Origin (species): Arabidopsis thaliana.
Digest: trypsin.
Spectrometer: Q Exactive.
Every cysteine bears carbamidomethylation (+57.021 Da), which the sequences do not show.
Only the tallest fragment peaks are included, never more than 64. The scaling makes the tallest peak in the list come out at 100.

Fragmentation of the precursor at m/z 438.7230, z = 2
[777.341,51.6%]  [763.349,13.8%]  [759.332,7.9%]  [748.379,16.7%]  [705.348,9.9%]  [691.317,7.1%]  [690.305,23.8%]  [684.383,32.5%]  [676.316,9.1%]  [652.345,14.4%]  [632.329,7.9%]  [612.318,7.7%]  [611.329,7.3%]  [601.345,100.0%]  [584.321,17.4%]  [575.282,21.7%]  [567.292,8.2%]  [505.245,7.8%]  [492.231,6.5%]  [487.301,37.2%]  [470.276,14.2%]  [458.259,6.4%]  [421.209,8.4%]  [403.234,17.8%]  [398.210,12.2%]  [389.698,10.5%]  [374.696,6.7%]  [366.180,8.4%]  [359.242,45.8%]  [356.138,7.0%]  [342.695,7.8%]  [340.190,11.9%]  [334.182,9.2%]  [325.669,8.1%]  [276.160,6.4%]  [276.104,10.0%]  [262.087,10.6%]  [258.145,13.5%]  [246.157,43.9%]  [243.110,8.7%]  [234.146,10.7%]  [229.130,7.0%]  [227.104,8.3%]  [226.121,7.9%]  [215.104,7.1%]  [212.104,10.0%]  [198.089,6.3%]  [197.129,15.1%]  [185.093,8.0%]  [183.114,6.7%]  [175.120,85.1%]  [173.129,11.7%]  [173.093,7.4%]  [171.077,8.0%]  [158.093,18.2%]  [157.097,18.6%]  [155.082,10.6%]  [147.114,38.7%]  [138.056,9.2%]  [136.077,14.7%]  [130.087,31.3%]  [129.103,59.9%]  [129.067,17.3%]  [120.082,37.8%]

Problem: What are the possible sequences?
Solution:
  GAM(+15.99)NQLAR, 0.99

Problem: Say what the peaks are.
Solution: b2 = 129.067, y1-NH3 = 158.093, y1 = 175.120, b3-CH4SO = 212.104, y2-NH3 = 229.130, y2 = 246.157, b3 = 276.104, y6-CH4SO^2 = 342.695, y3 = 359.242, y6-NH3^2 = 366.180, y6^2 = 374.696, y4-NH3 = 470.276, y4 = 487.301, b6-CH4SO = 567.292, y5-NH3 = 584.321, y5 = 601.345, y6-CH4SO = 684.383, y6 = 748.379